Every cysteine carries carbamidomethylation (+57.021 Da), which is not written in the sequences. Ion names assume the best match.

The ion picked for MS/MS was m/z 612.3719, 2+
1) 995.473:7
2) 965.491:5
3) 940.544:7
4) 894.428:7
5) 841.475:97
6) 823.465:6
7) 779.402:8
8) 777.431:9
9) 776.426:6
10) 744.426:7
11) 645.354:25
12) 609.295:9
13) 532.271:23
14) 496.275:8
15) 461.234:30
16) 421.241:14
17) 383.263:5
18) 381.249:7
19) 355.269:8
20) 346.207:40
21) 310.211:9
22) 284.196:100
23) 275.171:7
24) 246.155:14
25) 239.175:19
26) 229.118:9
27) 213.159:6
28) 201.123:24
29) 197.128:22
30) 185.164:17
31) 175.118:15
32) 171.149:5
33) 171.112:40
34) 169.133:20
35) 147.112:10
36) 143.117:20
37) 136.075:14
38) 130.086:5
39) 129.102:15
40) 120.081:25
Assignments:
- 129.102: y1-H2O
- 130.086: y1-NH3
- 143.117: a2
- 147.112: y1
- 169.133: internal VP-CO
- 171.112: b2
- 185.164: internal LV-CO
- 197.128: internal VP
- 201.123: y2-NH3
- 213.159: internal LV
- 275.171: y3
- 284.196: b3
- 310.211: internal LVP
- 346.207: y4
- 355.269: a4
- 381.249: internal PVIA
- 383.263: b4
- 421.241: y9++
- 461.234: y5
- 496.275: internal PVIAN[Deamidated]
- 532.271: y6
- 645.354: y7
- 744.426: y8
- 841.475: y9
- 940.544: y10
ID: GLLVPVIAN[Deamidated]AGAK
Confidence in the match: high, 99%
PTMs: deamidation on N9
Elemental formula: C56H98N14O16
Calculated monoisotopic mass: 1222.7285 Da
Explained intensity: 78%
Bonds covered: 10 of 12
Observed mass: 1222.729 Da
Residues whose order the peaks leave open: G1-L2, G11-A12

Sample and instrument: Recorded for this sample: organism: Homo sapiens; material: ancient dental calculus; protein fraction: insoluble (GuHCl). The peptides result from digestion with trypsin.